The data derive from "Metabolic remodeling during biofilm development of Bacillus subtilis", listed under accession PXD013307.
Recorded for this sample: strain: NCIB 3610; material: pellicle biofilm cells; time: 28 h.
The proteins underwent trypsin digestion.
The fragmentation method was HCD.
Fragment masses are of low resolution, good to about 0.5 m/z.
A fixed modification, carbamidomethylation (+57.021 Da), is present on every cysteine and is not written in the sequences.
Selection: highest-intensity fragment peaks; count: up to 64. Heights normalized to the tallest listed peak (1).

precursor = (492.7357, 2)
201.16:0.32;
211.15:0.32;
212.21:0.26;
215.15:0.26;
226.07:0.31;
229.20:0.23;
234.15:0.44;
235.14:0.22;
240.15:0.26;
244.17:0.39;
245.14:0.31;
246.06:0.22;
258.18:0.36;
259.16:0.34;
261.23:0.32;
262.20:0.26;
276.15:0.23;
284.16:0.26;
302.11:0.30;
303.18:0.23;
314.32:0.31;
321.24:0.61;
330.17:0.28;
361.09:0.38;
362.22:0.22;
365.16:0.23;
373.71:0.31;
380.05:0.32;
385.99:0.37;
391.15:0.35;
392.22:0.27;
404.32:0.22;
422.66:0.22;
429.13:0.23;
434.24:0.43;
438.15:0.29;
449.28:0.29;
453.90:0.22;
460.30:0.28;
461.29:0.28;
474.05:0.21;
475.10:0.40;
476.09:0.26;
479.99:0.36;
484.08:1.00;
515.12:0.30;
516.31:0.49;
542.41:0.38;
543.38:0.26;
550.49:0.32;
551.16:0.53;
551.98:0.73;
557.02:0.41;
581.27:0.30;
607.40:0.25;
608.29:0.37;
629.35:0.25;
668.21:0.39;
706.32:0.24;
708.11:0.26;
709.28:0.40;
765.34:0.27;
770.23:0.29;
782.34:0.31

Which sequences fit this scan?
DSNSFISSK [near certain]

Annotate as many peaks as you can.
234.15 = y2, 321.24 = y3, 434.24 = y4, 484.08 = p-H2O 2+, 551.16 = b5, 581.27 = y5, 668.21 = y6, 765.34 = y7-NH3, 782.34 = y7